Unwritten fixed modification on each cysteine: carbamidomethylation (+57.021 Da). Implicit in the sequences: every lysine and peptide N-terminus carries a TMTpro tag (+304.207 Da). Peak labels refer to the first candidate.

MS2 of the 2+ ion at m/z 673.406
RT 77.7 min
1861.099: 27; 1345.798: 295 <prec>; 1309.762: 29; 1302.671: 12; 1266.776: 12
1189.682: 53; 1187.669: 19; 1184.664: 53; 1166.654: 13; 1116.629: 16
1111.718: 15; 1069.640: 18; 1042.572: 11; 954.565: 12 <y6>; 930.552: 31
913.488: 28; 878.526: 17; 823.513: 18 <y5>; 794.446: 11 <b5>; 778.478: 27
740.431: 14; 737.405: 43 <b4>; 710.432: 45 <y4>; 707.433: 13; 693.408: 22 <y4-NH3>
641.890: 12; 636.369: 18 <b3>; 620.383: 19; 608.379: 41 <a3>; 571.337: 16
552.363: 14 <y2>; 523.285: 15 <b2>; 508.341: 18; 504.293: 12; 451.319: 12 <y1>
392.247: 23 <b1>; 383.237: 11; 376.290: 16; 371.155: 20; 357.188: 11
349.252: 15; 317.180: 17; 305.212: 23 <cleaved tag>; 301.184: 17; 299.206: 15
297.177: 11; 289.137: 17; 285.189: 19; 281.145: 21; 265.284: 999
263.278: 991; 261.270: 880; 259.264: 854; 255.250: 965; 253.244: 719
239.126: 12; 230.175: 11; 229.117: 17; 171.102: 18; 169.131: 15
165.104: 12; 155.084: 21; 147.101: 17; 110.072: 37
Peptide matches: {"SMLTGTK": 0.90}
Chemical formula: C46[13C]14H106N10[15N]4O17S | Explained intensity: 9% | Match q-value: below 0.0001 | Taxon: Cricetulus griseus | Observed mass: 1344.797 Da | Stretches of unproven order: none

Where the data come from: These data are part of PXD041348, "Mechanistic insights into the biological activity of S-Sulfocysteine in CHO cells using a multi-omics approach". The sample is from Cricetulus griseus. The sample: run type: fraction series; strain: CHO-K1 GS; material: cells; extract: tryptic peptides, high pH reversed-phase fraction; fraction: fraction 4. The protein sample was treated with trypsin for digestion. Measured on timsTOF Pro.